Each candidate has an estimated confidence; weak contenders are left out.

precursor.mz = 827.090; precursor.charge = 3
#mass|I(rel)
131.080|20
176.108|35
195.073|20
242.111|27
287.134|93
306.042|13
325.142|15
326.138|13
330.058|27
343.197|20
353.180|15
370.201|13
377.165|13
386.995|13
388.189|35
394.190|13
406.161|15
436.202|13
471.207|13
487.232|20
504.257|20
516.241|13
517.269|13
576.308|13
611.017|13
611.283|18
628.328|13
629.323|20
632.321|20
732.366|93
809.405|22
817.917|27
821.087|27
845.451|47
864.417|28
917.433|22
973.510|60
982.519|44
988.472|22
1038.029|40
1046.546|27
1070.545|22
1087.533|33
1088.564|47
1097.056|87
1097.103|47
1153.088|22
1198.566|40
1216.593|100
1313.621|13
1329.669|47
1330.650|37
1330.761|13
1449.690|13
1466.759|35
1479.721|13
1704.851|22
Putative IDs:
#1 [+57.0215]-TQTQLQQQHLENQINNNSQR - 35%
#2 other - 65%
Annotation: [(287.134, "b(2)+"), (1097.056, "y(18)++"), (1329.669, "y(11)+"), (1198.566, "y(10)-H2O+"), (388.189, "b(3)+"), (1087.533, "y(9)+"), (917.433, "y(15)-NH3++"), (988.472, "b(16)++"), (629.323, "b(5)+"), (131.080, "a(1)+"), (343.197, "internal-TQL"), (487.232, "y(4)-NH3+"), (504.257, "y(4)+"), (632.321, "b(10)++"), (516.241, "b(4)+"), (1449.690, "y(12)-NH3+")]

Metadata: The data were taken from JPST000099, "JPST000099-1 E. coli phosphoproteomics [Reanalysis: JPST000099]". The biological material was derived from Escherichia coli. Sample details: extract: phosphopeptide enrichment. Proteins were proteolysed with trypsin. Note that the instrument was TripleTOF 5600.